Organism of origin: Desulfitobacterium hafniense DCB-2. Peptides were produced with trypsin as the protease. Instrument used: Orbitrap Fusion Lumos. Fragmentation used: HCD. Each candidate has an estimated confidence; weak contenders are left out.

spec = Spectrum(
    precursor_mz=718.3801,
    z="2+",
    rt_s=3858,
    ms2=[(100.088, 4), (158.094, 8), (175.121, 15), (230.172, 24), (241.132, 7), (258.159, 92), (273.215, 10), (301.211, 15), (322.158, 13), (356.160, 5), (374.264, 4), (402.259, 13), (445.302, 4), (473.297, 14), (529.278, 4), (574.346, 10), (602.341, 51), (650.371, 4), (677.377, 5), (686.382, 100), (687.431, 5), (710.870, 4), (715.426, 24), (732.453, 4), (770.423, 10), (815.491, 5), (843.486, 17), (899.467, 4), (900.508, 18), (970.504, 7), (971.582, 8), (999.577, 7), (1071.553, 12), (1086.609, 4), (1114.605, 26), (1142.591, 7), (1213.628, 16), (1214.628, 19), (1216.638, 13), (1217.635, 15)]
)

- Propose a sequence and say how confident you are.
  [+229.1629]-ATAELQGVDM[+15.9949]R (high)

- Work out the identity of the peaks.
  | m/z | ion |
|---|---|
| 686.382 | precursor-CH4SO^2 |
| 258.159 | y_2-CH4SO |
| 602.341 | b_4 |
| 1114.605 | b_9 |
| 715.426 | b_5 |
| 230.172 | whole tag |
| 900.508 | b_7 |
| 843.486 | b_6 |
| 175.121 | y_1 |
| 301.211 | b_1 |
| 473.297 | b_3 |
| 322.158 | y_2 |
| 402.259 | b_2 |
| 1071.553 | y_10-CH4SO |
| 770.423 | y_7-CH4SO |
| 273.215 | a_1 |
| 574.346 | a_4 |
| 971.582 | a_8 |
| 158.094 | y_1-NH3 |
| 999.577 | b_8 |
| 970.504 | y_9-CH4SO |
| 687.431 | a_5 |
| 815.491 | a_6 |
| 899.467 | y_8-CH4SO |
| 374.264 | a_2 |
| 445.302 | a_3 |
| 1086.609 | a_9 |
| 529.278 | y_5-CH4SO |

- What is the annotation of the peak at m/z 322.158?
  That peak, m/z 322.158, is y_2: the last 2 residues (MR), charge 1+.

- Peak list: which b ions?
  b1, b2, b3, b4, b5, b6, b7, b8 and b9.

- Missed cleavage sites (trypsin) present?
  No.